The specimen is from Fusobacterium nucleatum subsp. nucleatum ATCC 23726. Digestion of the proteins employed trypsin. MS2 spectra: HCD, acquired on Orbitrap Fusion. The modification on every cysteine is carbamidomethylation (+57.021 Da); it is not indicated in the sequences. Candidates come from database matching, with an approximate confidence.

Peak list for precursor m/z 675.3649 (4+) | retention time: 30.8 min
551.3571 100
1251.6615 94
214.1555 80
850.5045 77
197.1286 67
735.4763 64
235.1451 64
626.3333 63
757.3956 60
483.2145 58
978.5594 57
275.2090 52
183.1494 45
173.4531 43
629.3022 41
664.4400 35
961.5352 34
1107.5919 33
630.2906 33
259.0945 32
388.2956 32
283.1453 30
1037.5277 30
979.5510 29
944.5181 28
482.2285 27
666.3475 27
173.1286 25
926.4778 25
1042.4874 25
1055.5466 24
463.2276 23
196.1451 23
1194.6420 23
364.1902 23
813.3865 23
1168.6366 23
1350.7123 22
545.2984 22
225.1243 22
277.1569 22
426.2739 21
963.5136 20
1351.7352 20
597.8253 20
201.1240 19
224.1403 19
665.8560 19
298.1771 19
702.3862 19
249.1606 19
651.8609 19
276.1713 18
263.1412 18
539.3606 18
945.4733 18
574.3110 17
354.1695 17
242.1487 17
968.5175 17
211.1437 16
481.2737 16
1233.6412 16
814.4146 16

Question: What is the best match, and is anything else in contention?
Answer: QIEEFKPISIYVGSEQDAIYLKK, probability 99%

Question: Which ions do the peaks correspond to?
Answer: 551.3571 [y4], 1251.6615 [y11], 214.1555 [a2], 850.5045 [y7], 735.4763 [y6], 235.1451 [int YV-CO], 626.3333 [y11++], 757.3956 [y13++], 483.2145 [b4-NH3], 978.5594 [y8], 275.2090 [y2], 183.1494 [int PI-CO], 629.3022 [b5-H2O], 664.4400 [y5], 961.5352 [y8-NH3], 1107.5919 [y9], 259.0945 [int EE], 388.2956 [y3], 482.2285 [b4-H2O], 666.3475 [b11-NH3++], 173.1286 [int IS-CO], 1055.5466 [b9-NH3], 1194.6420 [y10], 364.1902 [int SIY], 1168.6366 [b10-NH3], 1350.7123 [y12], 545.2984 [y9-H2O++], 225.1243 [b2-NH3], 277.1569 [int IY], 426.2739 [int KPIS], 597.8253 [y10++], 201.1240 [int IS], 224.1403 [b2-H2O], 665.8560 [b11-H2O++], 298.1771 [int PIS], 249.1606 [int IY-CO], 276.1713 [int FK], 263.1412 [int YV], 354.1695 [b3-NH3], 242.1487 [b2], 968.5175 [b8-NH3], 211.1437 [int PI], 481.2737 [y8-NH3++], 1233.6412 [y11-H2O]

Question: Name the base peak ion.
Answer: At m/z 551.3571: y4, corresponding to the last 4 residues (YLKK), charge 1+.

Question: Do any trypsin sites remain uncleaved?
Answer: 1, namely after K22.

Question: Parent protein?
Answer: 1-deoxy-D-xylulose 5-phosphate reductoisomerase (dxr, Q8R622), residues 45 to 67.

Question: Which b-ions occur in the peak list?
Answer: b2.